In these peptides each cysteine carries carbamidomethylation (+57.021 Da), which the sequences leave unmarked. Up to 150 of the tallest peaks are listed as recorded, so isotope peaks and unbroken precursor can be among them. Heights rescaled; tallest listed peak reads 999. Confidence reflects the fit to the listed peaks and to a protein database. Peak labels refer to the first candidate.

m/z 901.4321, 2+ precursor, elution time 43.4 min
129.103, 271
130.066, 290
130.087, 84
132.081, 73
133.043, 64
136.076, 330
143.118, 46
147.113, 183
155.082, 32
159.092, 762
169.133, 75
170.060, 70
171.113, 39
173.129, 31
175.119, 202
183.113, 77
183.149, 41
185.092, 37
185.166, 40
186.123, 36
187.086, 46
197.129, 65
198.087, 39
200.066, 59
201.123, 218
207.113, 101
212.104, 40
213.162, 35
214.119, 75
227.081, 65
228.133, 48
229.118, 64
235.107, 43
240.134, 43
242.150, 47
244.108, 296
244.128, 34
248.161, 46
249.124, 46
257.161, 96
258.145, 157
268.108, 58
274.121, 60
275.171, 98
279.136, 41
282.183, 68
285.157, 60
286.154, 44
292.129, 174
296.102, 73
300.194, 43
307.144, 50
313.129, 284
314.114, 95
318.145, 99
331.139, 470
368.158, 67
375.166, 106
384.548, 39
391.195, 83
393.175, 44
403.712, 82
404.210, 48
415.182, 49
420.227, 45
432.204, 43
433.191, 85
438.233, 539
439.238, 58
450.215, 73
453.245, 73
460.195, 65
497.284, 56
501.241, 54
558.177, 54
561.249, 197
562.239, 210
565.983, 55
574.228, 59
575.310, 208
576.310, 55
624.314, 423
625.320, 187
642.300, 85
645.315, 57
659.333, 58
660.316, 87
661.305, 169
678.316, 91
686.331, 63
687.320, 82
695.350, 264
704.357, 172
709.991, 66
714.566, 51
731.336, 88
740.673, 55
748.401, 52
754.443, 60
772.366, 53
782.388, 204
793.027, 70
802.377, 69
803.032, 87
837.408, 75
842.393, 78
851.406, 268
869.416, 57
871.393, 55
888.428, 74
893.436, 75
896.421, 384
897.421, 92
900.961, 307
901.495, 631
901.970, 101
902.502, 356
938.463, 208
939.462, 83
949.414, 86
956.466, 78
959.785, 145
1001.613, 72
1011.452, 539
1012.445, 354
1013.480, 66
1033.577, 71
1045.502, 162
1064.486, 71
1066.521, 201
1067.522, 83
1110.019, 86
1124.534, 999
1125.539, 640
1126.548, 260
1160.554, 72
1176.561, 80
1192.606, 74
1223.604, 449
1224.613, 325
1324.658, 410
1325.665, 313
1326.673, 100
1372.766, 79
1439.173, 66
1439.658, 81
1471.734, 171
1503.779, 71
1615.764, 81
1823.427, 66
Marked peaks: 147.113: y1 +K, 275.171: y2 +Q, 438.233: y3 +Y, 624.314: y4 +W, 695.350: y5 +A, 782.388: y6 +S, 896.421: y7 +N, 1011.452: y8 +D, 1124.534: y9 +L, 1223.604: y10 +V, 1324.658: y11 +T, 1471.734: y12 +F, 1615.764: y14 +GS, 244.108: b2 +WG, 331.139: b3 +S, 678.316: b6 +FTV, 129.103: y1-18, 130.087: y1-17, 257.161: y2-18, 258.145: y2-17, 420.227: y3-18, 313.129: b3-18, 460.195: b4-18, 561.249: b5-18, 660.316: b6-18, 888.428: b8-18, 173.129: internal-TV-28, 183.113: internal-TV-18, 201.123: internal-TV, 207.113: internal-SF-28, 229.118: internal-LD, 235.107: internal-SF, 249.124: internal-FT, 292.129: internal-YQ, 393.175: internal-GSFT, 136.076: imm Y, 159.092: imm W, 439.238: y3 M+1, 625.320: y4 M+1, 897.421: y7 M+1, 1125.539: y9 M+1, 1126.548: y9 M+2, 1224.613: y10 M+1, 1325.665: y11 M+1, 1326.673: y11 M+2
Suggested sequence: WGSFTVLDNSAWYQK 0.99
Modified residues: none
Chemical formula: C85H116N20O24
Monoisotopic mass: 1800.8471 Da
Mass error: +1.4 ppm
Share of listed intensity explained: 53%
From protein: Tyrosine--tRNA ligase, mitochondrial (YARS2, Q9Y2Z4)
Residues: 165-179
Species: Homo sapiens
Measured neutral mass: 1800.850 Da

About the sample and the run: The sample analysed here came from Homo sapiens. Conditions of this sample: run type: fraction series; strain: Hep3B; material: cells; health: hepatocellular carcinoma; method: Q Exactive, data-dependent LC-MS/MS; fraction: fraction 16. Fragmented by HCD.